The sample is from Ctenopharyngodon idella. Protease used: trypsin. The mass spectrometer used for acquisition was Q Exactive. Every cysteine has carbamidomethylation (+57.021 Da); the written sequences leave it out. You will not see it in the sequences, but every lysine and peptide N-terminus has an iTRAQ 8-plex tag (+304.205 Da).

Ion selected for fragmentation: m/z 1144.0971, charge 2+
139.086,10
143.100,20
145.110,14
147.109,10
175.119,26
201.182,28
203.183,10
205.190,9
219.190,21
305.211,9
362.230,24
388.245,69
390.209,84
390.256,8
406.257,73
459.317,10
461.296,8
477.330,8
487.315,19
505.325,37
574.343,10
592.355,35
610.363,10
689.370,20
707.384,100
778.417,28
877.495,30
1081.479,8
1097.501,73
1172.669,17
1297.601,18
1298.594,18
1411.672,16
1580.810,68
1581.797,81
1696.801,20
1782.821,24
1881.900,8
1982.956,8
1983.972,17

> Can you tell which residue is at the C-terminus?
R = arginine.

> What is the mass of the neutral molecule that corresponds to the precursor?
2286.180 Da. Working: subtract the proton mass 1.00728 from the m/z, then multiply by 2.

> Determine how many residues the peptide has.
The peptide is 18 residues long.

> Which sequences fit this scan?
TVSN[+0.9840]AVITVPAYFNDSQR (confidence 99%)

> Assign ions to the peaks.
175.119 is y(1), 305.211 is intact tag, 390.209 is y(3), 406.257 is b(1), 477.330 is a(2), 487.315 is b(2)-H2O, 505.325 is b(2), 574.343 is b(3)-H2O, 592.355 is b(3), 689.370 is b(4)-H2O, 707.384 is b(4), 778.417 is b(5), 877.495 is b(6), 1097.501 is y(9), 1172.669 is b(9)-H2O, 1297.601 is y(11), 1298.594 is y(11) isotope, 1580.810 is y(14), 1782.821 is y(16), 1881.900 is y(17)

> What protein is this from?
Heat shock cognate 71 kDa protein (F4YAX4), residues 138 to 155; number of other genes with the same peptide: 3.

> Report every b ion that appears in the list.
b1, b2, b3, b4, b5 and b6.

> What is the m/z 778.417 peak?
mz=778.417; ion=b(5); description=the first 5 residues (TVSNA), charge 1+